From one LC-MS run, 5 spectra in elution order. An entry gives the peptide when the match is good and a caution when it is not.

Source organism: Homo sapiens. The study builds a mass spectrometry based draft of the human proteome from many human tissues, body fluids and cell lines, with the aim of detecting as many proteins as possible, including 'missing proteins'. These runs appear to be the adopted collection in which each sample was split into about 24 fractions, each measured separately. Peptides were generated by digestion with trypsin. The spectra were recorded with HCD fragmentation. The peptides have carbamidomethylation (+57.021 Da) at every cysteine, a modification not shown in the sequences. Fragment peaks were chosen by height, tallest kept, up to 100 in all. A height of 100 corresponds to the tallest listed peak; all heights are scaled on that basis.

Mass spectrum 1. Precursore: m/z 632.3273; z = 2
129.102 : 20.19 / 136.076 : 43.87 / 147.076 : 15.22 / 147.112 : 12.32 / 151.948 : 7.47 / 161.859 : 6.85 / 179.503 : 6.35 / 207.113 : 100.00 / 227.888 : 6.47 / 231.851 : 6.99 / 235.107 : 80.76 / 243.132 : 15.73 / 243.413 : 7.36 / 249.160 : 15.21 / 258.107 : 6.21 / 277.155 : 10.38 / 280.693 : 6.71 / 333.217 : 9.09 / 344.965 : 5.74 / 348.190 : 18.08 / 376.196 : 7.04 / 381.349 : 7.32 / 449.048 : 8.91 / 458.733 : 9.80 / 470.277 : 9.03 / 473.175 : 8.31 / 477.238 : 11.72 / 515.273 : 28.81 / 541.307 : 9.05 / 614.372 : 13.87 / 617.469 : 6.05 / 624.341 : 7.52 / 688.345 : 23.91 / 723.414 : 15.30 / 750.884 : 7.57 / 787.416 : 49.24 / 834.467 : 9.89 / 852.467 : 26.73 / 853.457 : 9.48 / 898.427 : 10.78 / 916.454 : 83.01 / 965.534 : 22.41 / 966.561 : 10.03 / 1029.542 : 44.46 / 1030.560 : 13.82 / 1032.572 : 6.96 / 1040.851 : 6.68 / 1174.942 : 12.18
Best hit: AYIEVM(ox)AHSVK
How sure: 0.90
Also possible: n/a
Calculated monoisotopic mass: 1262.6329 Da; Mass error: +5.6 ppm; Taxon: Homo sapiens
Fragment ions: y1-H2O = 129.10; imm. Y = 136.08; y1 = 147.11; a2 = 207.11; b2 = 235.11; int IE = 243.13; int YI-CO = 249.16; int YI = 277.16; y3 = 333.22; b3 = 348.19; y8++ = 458.73; y4 = 470.28; b4 = 477.24; y9++ = 515.27; y5 = 541.31; y6 = 688.35; y7-CH4SO = 723.41; y7 = 787.42; y8 = 916.45; y9 = 1029.54

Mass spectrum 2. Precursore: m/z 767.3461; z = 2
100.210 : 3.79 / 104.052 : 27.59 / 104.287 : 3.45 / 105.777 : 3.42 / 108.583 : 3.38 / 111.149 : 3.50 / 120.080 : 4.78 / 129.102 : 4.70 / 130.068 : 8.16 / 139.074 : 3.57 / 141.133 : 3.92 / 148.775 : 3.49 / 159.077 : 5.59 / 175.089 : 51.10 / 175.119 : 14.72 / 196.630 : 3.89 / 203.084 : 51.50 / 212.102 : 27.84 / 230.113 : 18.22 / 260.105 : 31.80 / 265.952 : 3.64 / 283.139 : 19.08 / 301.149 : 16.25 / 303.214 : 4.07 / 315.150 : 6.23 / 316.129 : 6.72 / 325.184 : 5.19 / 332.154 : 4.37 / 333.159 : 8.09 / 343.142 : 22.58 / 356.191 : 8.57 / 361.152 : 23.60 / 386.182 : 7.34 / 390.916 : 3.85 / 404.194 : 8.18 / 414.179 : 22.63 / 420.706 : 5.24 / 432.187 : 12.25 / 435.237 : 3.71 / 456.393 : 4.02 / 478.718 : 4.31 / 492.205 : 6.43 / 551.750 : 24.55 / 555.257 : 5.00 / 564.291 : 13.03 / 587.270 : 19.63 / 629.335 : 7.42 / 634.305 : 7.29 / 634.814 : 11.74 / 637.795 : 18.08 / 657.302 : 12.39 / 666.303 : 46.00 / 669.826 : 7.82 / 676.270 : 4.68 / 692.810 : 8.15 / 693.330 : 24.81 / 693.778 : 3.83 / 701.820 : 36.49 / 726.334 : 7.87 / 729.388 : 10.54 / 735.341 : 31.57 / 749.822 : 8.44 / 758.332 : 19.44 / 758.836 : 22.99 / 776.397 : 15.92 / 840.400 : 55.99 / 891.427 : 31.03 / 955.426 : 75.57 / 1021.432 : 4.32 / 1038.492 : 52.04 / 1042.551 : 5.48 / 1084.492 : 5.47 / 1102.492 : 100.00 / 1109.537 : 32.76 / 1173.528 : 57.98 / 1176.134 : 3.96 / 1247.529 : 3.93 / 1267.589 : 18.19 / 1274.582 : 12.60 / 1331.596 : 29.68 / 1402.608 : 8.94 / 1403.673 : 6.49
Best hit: MAGTAFDFENM(ox)KR
How sure: 0.99
Also possible: n/a
Calculated monoisotopic mass: 1532.6752 Da; Mass error: +1.6 ppm; Taxon: Homo sapiens
Fragment ions: imm. M = 104.05; imm. F = 120.08; int GT = 159.08; a2 = 175.09; y1 = 175.12; b2 = 203.08; int AGT-H2O = 212.10; int AGT = 230.11; b3 = 260.11; int AGTA = 301.15; y2 = 303.21; a4 = 333.16; b4-H2O = 343.14; b4 = 361.15; a5 = 404.19; b5-H2O = 414.18; y6++ = 420.71; b5 = 432.19; y8++ = 551.75; y4 = 564.29; y9++ = 587.27; y5-CH4SO = 629.34; y11-CH4SO++ = 634.31; y10++ = 637.80; y11-H2O++ = 657.30; y11++ = 666.30; y12-CH4SO++ = 669.83; b7-H2O = 676.27; y12-H2O++ = 692.81; y5 = 693.33; y12++ = 701.82; precursor-CH4SO++ = 735.34; precursor-H2O++ = 758.33; precursor-NH3++ = 758.84; y6-CH4SO = 776.40; y6 = 840.40; y7-CH4SO = 891.43; y7 = 955.43; y8-CH4SO = 1038.49; y8-H2O = 1084.49; y8 = 1102.49; y9-CH4SO = 1109.54; y9 = 1173.53; y10 = 1274.58; y11 = 1331.60

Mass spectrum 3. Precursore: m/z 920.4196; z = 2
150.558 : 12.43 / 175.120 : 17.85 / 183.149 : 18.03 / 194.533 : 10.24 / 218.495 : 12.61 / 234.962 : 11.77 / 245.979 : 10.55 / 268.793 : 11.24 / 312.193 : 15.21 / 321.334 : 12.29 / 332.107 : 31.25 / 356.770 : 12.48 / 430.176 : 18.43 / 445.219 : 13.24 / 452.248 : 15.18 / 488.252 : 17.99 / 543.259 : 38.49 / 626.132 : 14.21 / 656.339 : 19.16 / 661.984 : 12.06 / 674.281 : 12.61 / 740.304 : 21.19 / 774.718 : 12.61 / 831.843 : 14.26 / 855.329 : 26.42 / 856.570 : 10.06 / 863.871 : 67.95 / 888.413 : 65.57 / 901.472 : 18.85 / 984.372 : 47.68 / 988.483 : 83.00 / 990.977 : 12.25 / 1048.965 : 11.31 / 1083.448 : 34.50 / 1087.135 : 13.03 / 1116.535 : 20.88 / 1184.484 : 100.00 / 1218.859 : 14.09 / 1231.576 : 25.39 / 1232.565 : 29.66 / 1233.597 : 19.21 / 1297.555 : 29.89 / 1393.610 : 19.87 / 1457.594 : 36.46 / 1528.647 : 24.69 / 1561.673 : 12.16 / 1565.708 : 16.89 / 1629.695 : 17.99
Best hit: IPTACITVEDAEM(ox)MSR
How sure: 0.60
Also possible: IPTACITVEDAEMM(ox)SR [0.40]
Taxon: Homo sapiens
Fragment ions for the leading candidate: y1 = 175.12; a2 = 183.15; b3 = 312.19; int PTAC = 430.18; b5 = 543.26; b6 = 656.34; y6 = 740.30; y7 = 855.33; y15++ = 863.87; precursor-CH4SO++ = 888.41; y8 = 984.37; y9 = 1083.45; y10 = 1184.48; y11 = 1297.56; y12-CH4SO = 1393.61; y12 = 1457.59; y13 = 1528.65; y14 = 1629.70

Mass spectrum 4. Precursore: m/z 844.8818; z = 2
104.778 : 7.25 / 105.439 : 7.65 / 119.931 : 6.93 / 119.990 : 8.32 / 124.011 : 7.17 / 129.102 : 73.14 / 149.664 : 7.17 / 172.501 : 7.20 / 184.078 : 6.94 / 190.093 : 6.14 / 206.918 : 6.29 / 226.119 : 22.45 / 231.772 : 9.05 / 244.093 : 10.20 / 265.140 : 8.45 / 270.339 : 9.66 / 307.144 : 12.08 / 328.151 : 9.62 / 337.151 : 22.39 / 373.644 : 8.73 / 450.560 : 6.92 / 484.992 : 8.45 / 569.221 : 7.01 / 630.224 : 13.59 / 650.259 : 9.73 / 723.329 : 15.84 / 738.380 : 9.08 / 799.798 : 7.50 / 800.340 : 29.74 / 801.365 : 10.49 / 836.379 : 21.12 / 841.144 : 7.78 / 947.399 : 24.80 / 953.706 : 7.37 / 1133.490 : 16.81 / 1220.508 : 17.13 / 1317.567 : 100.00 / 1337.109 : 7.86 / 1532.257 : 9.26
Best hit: ENKPSWFGLCYCK
How sure: 0.99
Also possible: n/a
Calculated monoisotopic mass: 1687.7487 Da; Mass error: +0.2 ppm; Taxon: Homo sapiens
Fragment ions: y1-H2O = 129.10; b2 = 244.09; y2 = 307.14; y4 = 630.22; y11++ = 723.33; y6 = 800.34; precursor-NH3++ = 836.38; y7 = 947.40; y8 = 1133.49; y9 = 1220.51; y10 = 1317.57

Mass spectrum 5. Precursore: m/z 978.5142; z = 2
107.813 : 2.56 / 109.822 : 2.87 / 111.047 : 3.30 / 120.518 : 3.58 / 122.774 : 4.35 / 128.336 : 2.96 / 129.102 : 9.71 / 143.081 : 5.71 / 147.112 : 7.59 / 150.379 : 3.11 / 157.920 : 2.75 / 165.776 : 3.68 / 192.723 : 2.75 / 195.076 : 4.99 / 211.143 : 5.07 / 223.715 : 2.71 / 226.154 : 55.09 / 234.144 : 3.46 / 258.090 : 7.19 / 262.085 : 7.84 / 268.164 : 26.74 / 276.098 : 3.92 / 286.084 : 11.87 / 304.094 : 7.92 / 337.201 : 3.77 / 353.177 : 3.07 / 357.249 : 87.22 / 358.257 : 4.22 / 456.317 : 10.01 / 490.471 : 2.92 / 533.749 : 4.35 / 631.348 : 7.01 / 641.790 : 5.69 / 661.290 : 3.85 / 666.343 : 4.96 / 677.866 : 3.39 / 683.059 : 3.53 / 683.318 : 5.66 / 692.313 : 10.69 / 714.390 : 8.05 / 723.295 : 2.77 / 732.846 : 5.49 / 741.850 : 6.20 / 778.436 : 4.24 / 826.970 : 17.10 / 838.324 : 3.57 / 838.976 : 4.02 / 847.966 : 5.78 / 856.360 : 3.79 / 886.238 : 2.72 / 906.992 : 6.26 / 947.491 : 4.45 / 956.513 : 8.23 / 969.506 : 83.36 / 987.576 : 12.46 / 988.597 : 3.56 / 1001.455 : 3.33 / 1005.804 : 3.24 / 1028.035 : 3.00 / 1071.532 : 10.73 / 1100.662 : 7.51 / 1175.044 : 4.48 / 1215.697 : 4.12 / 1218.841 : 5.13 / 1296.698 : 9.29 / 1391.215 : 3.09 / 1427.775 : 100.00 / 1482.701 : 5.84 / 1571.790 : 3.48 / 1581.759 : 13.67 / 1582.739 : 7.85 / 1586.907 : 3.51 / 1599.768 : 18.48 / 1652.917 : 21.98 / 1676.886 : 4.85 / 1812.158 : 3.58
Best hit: (ac)-TCPKPDDLPFSTVVPLK
How sure: 0.99
Also possible: n/a
Calculated monoisotopic mass: 1955.0074 Da; Mass error: +3.3 ppm; Taxon: Homo sapiens
Fragment ions: y1-H2O = 129.10; y1 = 147.11; int LP = 211.14; int PK = 226.15; int CP = 258.09; a2 = 276.10; b2-H2O = 286.08; b2 = 304.09; y3 = 357.25; y4 = 456.32; b9++ = 533.75; int PFSTVV = 631.35; b11-H2O++ = 641.79; int PKPDDL = 666.34; b12-H2O++ = 692.31; y13++ = 714.39; b13-H2O++ = 741.85; y14++ = 778.44; y15++ = 826.97; b7-H2O = 838.32; b7 = 856.36; y16++ = 906.99; precursor-H2O++ = 969.51; y9 = 987.58; y10 = 1100.66; y11 = 1215.70; y13 = 1427.78; b13-H2O = 1482.70; b14-H2O = 1581.76; b14-NH3 = 1582.74; b14 = 1599.77; y15 = 1652.92